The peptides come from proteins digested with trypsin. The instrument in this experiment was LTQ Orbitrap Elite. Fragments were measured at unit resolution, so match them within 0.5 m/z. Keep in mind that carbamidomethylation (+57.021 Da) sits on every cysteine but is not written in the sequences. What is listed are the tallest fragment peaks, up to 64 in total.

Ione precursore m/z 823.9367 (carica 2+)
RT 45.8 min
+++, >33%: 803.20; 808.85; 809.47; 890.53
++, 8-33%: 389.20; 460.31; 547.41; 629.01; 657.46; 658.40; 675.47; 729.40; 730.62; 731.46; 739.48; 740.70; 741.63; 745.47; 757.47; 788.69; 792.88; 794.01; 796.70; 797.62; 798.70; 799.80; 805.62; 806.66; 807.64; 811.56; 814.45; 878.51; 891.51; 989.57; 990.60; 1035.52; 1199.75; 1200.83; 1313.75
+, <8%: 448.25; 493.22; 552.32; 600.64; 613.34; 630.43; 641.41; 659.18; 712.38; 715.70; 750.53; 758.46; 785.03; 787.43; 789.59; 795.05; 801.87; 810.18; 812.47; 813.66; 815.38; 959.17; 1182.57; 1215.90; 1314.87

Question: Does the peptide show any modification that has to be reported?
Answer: Modifications to report: none.

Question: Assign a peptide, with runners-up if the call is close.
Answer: WFGGPIVSQQSATLR
Chance of being right: 0.99

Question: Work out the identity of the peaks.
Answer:
  389.20 y3
  448.25 b4
  460.31 y4
  547.41 y5
  600.64 y11^2
  629.01 y12^2
  630.43 a6
  641.41 b6-NH3
  657.46 y6-H2O or y13^2
  675.47 y6
  739.48 b7-H2O
  757.47 b7
  758.46 b7+i
  890.53 y8
  891.51 y8+i
  989.57 y9
  990.60 y9+i
  1199.75 y11
  1200.83 y11+i
  1313.75 y13
  1314.87 y13+i

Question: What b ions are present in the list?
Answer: b4 and b7.